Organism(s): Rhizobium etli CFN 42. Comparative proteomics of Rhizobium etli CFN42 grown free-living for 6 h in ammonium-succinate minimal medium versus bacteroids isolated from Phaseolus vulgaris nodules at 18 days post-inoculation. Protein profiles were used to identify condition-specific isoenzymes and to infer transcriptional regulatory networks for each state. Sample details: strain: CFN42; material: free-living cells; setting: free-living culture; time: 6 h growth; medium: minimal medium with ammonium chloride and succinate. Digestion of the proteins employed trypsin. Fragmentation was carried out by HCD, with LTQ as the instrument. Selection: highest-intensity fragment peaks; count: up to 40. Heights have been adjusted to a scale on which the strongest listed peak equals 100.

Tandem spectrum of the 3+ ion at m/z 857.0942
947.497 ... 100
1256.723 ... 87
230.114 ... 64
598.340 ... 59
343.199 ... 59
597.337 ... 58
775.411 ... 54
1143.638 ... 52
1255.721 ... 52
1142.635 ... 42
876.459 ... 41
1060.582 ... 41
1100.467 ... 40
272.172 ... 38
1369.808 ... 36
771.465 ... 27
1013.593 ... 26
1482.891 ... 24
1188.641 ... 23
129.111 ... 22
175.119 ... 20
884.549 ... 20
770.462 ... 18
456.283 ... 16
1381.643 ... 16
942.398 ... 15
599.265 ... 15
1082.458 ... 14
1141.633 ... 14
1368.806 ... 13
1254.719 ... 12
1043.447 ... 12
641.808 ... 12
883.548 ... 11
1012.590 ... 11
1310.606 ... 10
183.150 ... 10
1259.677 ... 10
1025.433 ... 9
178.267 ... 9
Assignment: FEGLHDDGATGPLAQIATPQFIDR
Conf.: probable, 90%
PTMs: none
Elemental formula: C114H173N31O37
Monoisotopic mass: 2568.2609 Da
Precursor mass error: -0.0 ppm
Explained intensity: 40%
Bond coverage: 11 of 23
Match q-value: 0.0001
Species: Rhizobium etli
Stretches of unproven order: F1-A9, P19-D23
Matched peaks:
175.12 → y1
775.41 → y6
876.46 → y7
947.50 → y8
1060.58 → y9
1188.64 → y10
1259.68 → y11
942.40 → b9
1043.45 → b10
1100.47 → b11
599.27 → b12^2+
1310.61 → b13
1381.64 → b14
1025.43 → b10-18
1082.46 → b11-18
230.11 → GAT internal